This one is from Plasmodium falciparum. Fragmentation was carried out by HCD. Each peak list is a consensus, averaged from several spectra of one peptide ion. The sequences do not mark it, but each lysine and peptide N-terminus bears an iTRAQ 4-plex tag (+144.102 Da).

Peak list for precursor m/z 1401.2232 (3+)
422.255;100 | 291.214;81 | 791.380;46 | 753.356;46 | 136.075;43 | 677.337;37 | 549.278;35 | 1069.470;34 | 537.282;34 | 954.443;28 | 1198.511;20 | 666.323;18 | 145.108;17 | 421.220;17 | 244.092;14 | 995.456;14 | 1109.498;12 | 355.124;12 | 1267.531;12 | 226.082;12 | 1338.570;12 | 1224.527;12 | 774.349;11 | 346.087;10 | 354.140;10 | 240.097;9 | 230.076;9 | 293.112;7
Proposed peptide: FEQQNYDESYMDDDYEQNEEFNDNNQSEDMK
Reliability: near certain, 99%
Mods: only the fixed ones; Matched intensity: 96%; Bond coverage: 16 of 30; Order not fixed by the main ion series: F1-E2, S9-F21, N25-Q26
What each peak is:
* 291.21 = y1
* 422.26 = y2
* 537.28 = y3
* 666.32 = y4
* 753.36 = y5
* 995.46 = y7
* 1109.50 = y8
* 1224.53 = y9
* 1338.57 = y10
* 421.22 = b2
* 549.28 = b3
* 677.34 = b4
* 791.38 = b5
* 954.44 = b6
* 1069.47 = b7
* 1198.51 = b8
* 774.35 = b5-NH3
* 1267.53 = b9-H2O
* 226.08 = int. NE-H2O
* 230.08 = int. ND
* 244.09 = int. NE
* 293.11 = int. YE
* 346.09 = int. DDD
* 136.08 = Imm-Y
* 145.11 = tag ion